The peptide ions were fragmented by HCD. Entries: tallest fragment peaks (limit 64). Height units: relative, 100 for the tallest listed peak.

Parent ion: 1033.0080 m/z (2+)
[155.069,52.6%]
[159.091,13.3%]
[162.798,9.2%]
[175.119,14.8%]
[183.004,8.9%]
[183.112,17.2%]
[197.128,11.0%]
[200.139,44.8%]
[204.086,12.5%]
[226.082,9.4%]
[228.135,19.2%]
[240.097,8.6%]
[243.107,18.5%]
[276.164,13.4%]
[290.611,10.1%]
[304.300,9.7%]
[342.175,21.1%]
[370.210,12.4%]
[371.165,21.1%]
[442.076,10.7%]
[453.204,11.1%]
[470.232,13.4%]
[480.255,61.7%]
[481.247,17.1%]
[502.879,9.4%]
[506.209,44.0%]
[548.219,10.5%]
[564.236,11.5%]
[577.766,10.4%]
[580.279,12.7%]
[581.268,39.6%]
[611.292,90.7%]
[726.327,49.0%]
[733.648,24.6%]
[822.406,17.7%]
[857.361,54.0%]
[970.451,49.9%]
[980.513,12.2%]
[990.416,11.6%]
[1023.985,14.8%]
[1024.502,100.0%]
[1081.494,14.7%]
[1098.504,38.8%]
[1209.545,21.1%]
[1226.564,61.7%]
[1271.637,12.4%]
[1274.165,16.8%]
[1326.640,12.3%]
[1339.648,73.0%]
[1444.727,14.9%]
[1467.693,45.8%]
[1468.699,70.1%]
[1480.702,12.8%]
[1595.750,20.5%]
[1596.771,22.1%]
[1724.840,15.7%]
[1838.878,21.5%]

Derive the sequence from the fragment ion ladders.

The precursor, m/z 1033.0080 with charge state 2+, has neutral mass 2064.001 Da.

We read the y series from the C-terminus, starting from water plus a proton (19.018):
y1 175.119: +156.101 = R
y2 276.164: +101.045 = T
y4 480.255: +204.091 = a gap consistent with F + G
y5 611.292: +131.037 = M
y6 726.327: +115.035 = D
y7 857.361: +131.034 = M
y8 970.451: +113.090 = L/I
y9 1098.504: +128.053 = Q
y10 1226.564: +128.060 = Q
y11 1339.648: +113.084 = L/I
y12 1467.693: +128.045 = Q
y13 1595.750: +128.057 = Q
From the last y ion up to MH+: 469.26 = an unresolved gap

b series (read from the N-terminus; start 1.007, a proton):
b2 228.135: +227.128 = a gap consistent with A + R, or L/I + N, or Q + V
b3 342.175: +114.040 = N
b4 470.232: +128.057 = Q

Reading, N- to C-terminus: <gap 227.128>NQQQLQQLMDM<gap 204.091>TR (unresolved stretches are given as masses). Each L may be isoleucine.

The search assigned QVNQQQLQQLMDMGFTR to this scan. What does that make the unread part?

Gap 227.128 -> QV (227.127)
Gap 204.091 -> GF (204.090)
Peptide mass: 2063.988 Da (calculated).

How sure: 99%
Fragment assignments:
175.119 → y1
276.164 → y2
480.255 → y4
611.292 → y5
726.327 → y6
857.361 → y7
970.451 → y8
1098.504 → y9
1226.564 → y10
1339.648 → y11
1467.693 → y12
1595.750 → y13
228.135 → b2
342.175 → b3
470.232 → b4
1081.494 → y9-NH3
1209.545 → y10-NH3
453.204 → b4-NH3
580.279 → b5-H2O
581.268 → b5-NH3
822.406 → b7-NH3
200.139 → a2
1023.985 → parent-H2O++
1024.502 → parent-NH3++
243.107 → int(NQ)
370.210 → int(QQL)
371.165 → int(NQQ)
1468.699 → y12 isotope